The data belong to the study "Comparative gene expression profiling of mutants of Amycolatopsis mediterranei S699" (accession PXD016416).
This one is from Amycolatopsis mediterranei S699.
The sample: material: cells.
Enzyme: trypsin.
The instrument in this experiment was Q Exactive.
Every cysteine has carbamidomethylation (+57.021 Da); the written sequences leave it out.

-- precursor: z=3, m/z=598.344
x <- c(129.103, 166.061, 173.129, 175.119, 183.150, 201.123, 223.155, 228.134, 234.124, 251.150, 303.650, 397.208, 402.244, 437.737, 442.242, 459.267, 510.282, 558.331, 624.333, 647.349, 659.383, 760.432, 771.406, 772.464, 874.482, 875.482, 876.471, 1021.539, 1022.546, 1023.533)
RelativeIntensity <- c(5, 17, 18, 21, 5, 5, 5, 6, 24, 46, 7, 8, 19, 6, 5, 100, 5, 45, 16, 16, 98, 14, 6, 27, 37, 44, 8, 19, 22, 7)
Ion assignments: 175.119: y1 | 402.244: y4 | 459.267: y5 | 558.331: y6 | 659.383: y7 | 772.464: y8 | 251.150: b2 | 647.349: b6 | 760.432: b7 | 874.482: b8 | 437.737: b8²⁺ | 1021.539: b9 | 442.242: y5-NH3 | 223.155: a2 | 173.129: int. TV-CO | 201.123: int. TV | 228.134: int. LN | 397.208: int. PLGE | 624.333: int. PLGELN | 1022.546: b9 M+1
Best hit: LHPLGELNFLTVGGVAR, 0.90
Matched intensity: 81%
Cleavages seen: 10 of 16
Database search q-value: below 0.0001
Organism: Amycolatopsis mediterranei
Neutral mass: 1792.010 Da